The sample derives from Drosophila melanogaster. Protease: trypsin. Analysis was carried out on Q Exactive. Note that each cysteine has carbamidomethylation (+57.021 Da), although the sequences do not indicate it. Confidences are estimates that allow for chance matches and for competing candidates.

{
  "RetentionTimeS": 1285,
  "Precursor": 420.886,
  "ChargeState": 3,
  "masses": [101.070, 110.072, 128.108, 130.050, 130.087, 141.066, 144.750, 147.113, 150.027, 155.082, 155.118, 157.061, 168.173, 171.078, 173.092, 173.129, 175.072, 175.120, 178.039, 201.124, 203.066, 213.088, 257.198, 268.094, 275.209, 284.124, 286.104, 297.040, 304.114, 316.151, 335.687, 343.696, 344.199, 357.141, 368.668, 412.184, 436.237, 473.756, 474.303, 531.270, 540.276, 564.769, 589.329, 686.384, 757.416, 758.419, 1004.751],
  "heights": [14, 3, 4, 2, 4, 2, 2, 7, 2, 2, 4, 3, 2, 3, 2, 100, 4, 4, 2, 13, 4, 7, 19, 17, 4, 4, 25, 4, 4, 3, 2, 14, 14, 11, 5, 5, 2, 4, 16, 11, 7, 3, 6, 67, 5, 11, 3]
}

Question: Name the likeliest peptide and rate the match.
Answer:
  TVDSTAPDAQKK	very strong

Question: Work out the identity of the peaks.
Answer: 101.070 imm Q, 130.087 y1-17, 147.113 y1, 155.082 int TA-18, 173.092 int TA, 173.129 a2, 175.072 int DS-28, 201.124 b2, 203.066 int DS, 213.088 int PD, 257.198 y2-18, 275.209 y2, 284.124 int APD, 286.104 int DST-18, 304.114 int DST, 316.151 b3, 343.696 y6^2, 412.184 int PDAQ, 474.303 y4, 540.276 int PDAQK, 589.329 y5, 686.384 y6, 757.416 y7

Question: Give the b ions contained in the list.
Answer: b2 and b3.

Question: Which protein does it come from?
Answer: AT25667p (CG5122, Q8MSL6), residues 285 to 296 (other genes whose proteins hold it: 1).

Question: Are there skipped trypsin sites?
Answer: Uncut after K11; total 1.

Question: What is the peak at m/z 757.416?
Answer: mz=757.416; ion=y7; description=the last 7 residues (APDAQKK), charge 1+